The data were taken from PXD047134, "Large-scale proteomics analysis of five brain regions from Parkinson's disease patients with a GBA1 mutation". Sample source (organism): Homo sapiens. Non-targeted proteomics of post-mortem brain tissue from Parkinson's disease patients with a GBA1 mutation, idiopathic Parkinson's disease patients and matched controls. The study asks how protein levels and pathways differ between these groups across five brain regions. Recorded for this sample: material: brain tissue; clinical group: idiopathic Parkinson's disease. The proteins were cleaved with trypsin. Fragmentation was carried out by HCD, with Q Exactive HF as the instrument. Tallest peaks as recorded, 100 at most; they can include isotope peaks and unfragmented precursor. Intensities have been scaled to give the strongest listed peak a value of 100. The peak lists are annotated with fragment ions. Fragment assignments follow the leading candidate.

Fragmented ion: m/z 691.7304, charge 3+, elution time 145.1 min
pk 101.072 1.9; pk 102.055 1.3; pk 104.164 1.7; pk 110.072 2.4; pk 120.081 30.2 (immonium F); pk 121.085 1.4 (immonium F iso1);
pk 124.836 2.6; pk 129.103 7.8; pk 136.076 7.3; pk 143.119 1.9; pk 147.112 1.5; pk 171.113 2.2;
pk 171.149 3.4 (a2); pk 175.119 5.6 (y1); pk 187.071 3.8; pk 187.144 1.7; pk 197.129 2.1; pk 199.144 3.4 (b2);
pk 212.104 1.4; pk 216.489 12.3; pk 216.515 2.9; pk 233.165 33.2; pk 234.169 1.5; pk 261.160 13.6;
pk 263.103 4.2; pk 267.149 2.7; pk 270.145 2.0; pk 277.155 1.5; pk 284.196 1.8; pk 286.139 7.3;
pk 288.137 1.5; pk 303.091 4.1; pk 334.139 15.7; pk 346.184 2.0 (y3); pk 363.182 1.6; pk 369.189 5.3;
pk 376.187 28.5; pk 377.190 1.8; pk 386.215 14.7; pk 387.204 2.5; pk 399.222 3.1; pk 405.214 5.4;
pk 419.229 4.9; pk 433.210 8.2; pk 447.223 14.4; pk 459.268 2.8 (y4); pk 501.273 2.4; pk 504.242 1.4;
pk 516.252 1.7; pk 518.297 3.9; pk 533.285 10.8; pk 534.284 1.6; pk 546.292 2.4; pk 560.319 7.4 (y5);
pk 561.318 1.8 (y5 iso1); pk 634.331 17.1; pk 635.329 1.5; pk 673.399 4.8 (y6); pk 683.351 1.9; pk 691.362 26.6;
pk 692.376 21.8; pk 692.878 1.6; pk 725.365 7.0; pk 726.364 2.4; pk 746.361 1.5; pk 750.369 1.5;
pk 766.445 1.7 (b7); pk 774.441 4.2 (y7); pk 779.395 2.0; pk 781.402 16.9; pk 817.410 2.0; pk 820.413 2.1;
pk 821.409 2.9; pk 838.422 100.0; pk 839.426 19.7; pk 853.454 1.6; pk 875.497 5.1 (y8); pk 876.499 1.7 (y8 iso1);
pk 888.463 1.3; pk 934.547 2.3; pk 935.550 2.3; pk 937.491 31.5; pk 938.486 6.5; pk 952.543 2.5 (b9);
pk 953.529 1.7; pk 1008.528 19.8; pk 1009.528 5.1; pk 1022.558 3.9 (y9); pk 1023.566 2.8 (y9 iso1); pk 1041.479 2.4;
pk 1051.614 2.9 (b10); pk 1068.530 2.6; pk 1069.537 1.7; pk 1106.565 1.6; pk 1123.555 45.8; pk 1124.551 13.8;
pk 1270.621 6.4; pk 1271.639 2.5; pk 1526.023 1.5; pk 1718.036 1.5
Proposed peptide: VVLKPNDVSVFTTLTINGR
Posterior probability: 90%
Mods: none
Formula: C93H157N25O28
Calculated mass: 2072.1630 Da
Bond coverage: 11 of 18
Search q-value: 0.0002
Protein: Rap guanine nucleotide exchange factor 4 (RAPGEF4, Q8WZA2)
Protein positions: 721-739
Organism: Homo sapiens
Order not fixed by the main ion series: L3-D7, V8-S9, N17-G18
Likely co-fragmented peptide: IFDAVGFTFPNR/2 at m/z 692.36, with b2 261.160, b3 376.187, y3 386.215, b4 447.223, y4 533.285, b5 546.292, y5 634.331, y6 781.402, y7 838.422, y8 937.491, y9 1008.528, y10 1123.555, y11 1270.621